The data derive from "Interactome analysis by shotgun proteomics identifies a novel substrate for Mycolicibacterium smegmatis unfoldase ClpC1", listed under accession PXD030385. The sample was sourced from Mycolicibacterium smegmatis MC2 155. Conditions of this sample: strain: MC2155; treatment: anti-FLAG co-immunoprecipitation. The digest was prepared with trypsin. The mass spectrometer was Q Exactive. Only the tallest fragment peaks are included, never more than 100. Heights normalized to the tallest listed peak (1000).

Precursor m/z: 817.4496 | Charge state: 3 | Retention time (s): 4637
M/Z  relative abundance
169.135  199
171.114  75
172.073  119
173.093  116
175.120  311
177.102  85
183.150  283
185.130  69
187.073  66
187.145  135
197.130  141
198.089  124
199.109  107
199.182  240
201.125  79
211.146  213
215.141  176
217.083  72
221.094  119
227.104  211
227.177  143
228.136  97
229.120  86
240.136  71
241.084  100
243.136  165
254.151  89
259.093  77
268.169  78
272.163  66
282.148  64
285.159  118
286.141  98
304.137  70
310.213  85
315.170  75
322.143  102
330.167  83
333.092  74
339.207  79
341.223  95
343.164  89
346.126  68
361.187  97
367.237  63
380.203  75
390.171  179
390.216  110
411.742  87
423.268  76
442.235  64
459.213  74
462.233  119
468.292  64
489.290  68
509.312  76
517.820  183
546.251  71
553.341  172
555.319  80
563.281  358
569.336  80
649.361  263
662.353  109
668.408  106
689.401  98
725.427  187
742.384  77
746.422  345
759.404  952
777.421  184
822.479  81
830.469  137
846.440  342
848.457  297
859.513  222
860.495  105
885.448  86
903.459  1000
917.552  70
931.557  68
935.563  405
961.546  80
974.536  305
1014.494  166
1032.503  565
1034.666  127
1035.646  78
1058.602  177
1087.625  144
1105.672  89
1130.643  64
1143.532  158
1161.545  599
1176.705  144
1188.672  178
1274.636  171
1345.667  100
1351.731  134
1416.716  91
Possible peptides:
  LLGGIDVGPLVAAIEEGSPVTTGER (99%)
Mods: none | Molecular formula: C107H180N28O37 | Precursor error: +8.4 ppm | Matched intensity: 61% | Cleavages seen: 20 of 24 | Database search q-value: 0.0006 | Precursor neutral mass: 2449.327 Da
Annotated peaks: internal PV-CO (169.135), internal LG (171.114), y1 (175.120), internal PL-CO (183.150), internal AI (185.130), internal EG (187.073), internal PV (197.130), a2 (199.182), internal VT (201.125), internal PL (211.146), internal IE-CO (215.141), b2 (227.177), internal LGG (228.136), internal ID (229.120), internal EE-H2O (241.084), internal IE (243.136), internal VGP (254.151), internal EE (259.093), internal GPL (268.169), y5++ (282.148), internal GID (286.141), internal PLV (310.213), b4 (341.223), internal GGID (343.164), y3 (361.187), internal VGPL (367.237), y7++ (380.203), y4 (462.233), y5-NH3 (546.251), y5 (563.281), b6 (569.336), y6 (662.353), b7 (668.408), b8 (725.427), y7-NH3 (742.384), y7 (759.404), b9 (822.479), y8 (846.440), y9-H2O (885.448), y9 (903.459), b10-H2O (917.552), b10 (935.563), y10-H2O (1014.494), y10 (1032.503), b12 (1105.672), y11-H2O (1143.532), y11 (1161.545), b13 (1176.705), y12 (1274.636), y13 (1345.667), y14 (1416.716)